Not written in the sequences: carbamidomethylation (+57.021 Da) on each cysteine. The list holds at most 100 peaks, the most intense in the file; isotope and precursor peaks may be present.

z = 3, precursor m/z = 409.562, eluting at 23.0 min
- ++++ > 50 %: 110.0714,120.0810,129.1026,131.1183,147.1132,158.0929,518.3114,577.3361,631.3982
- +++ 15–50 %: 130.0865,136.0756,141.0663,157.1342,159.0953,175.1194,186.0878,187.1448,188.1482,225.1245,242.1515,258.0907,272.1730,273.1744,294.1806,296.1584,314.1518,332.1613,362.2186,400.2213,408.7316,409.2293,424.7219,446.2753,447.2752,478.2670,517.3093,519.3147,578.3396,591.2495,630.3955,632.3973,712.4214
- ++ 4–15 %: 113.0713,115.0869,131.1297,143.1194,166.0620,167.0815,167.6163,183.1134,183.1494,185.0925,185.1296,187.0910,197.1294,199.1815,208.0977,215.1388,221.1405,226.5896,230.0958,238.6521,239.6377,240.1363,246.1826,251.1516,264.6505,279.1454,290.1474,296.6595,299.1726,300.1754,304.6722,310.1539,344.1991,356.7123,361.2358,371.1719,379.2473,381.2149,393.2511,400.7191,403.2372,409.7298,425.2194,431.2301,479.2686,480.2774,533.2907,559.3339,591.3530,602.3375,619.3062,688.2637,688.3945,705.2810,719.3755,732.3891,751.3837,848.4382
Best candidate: KIHPCLPSFK (firm)
Mods: only the fixed ones
Chemical formula: C57H91N15O13S
Monoisotopic mass: 1225.6641 Da
Cleavages seen: 7 of 9
Measured neutral mass: 1225.664 Da
Order not fixed by the main ion series: K1-H3
Identified fragments:
mz,ion
110.0714,imm H
120.0810,imm F
129.1026,y1-H2O
147.1132,y1
478.2670,y4
130.0865,y1-NH3
332.1613,internal-PSF
424.7219,y7^2+
362.2186,b3-NH3
294.1806,y2
314.1518,internal-PSF-H2O
848.4382,y7
381.2149,y3
751.3837,y6
479.2686,y4 iso1
239.6377,y4^2+
379.2473,b3
425.2194,y7^2+ iso1
238.6521,b4^2+
310.1539,b5-NH3^2+
732.3891,b6-NH3
361.2358,b3-H2O
619.3062,b5-NH3
591.3530,y5
Probably co-isolated: NALASALR/2 at m/z 408.24, with y1 175.1194, b2 186.0878, b3 299.1726, y4 446.2753, y5 517.3093, y6 630.3955

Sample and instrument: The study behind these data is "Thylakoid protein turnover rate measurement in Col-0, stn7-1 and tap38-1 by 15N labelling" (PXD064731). Sample origin: Arabidopsis thaliana. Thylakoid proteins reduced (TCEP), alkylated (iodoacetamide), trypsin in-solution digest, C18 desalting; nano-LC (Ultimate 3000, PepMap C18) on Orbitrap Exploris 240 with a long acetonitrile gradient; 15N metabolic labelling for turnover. The sample: strain: Col-0; genotype: wild type; treatment: 15N metabolic labelling. Digestion protease: trypsin. Acquisition details: instrument Orbitrap Exploris 240, fragmentation HCD.